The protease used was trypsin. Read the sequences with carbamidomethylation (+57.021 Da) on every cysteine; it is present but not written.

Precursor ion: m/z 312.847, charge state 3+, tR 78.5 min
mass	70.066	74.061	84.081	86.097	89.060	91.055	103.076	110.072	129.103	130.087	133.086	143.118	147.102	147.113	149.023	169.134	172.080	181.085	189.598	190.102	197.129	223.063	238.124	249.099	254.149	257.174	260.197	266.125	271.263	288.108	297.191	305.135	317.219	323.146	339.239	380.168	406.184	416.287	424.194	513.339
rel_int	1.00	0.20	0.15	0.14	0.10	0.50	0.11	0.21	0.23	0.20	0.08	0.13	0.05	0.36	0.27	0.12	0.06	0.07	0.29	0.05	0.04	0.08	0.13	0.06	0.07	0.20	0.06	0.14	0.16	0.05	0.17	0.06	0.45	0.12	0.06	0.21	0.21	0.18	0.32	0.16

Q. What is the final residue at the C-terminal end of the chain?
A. Lysine (K)

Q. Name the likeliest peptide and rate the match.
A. {"HQGTPVGLK": "99%"}

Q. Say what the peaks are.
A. imm(P) at 70.066 | y1^2 at 74.061 | imm(K-17) at 84.081 | imm(L/I) at 86.097 | imm(H) at 110.072 | y1-18 at 129.103 | y1-17 at 130.087 | y1 at 147.113 | internal PV-28 at 169.134 | internal PV at 197.129 | b2-17 at 249.099 | internal PVG at 254.149 | y5^2 at 257.174 | y2 at 260.197 | b2 at 266.125 | b3-18 at 305.135 | y3 at 317.219 | b3 at 323.146 | b4-18 at 406.184 | y4 at 416.287 | b4 at 424.194 | y5 at 513.339